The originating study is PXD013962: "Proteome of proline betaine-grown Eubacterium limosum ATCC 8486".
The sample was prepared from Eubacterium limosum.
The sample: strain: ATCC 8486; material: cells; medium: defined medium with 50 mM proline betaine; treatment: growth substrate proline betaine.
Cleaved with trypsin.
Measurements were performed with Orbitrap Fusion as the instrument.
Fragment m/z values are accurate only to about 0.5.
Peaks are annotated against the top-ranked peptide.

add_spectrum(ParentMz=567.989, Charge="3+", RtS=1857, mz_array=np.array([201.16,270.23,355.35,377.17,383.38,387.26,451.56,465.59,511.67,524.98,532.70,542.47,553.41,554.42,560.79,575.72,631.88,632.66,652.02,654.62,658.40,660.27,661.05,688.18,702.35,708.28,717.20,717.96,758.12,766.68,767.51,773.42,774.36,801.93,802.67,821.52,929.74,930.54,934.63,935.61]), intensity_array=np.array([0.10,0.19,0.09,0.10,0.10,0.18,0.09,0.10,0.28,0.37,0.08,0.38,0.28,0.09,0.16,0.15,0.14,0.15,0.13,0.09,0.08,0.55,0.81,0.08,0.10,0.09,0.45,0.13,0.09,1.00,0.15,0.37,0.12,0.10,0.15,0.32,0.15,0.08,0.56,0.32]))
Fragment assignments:
  766.68 y14 2+
  660.27 y12 2+
  717.20 y13 2+
  542.47 b11 2+
  524.98 y9 2+
  773.42 y7
  511.67 y14 3+
  553.41 b6
  270.23 b3
  387.26 y7 2+
  575.72 y10 2+
  929.74 b9
  631.88 y11 2+
  774.36 y7 M+1
  801.93 y15 2+
  383.38 b4
  465.59 b9 2+
  451.56 y8 2+
  554.42 b6 M+1
  355.35 a4
  658.40 y6-H2O
  930.54 b9 M+1
What it could be:
#1 VAVLGLTFKPGTDDLR	99%
PTMs: none; Monoisotopic mass: 1700.9461 Da; Explained intensity: 60%; Bond coverage: 10 of 15; Measured neutral mass: 1700.945 Da; Order taken from the database: P10-G11, T12-R16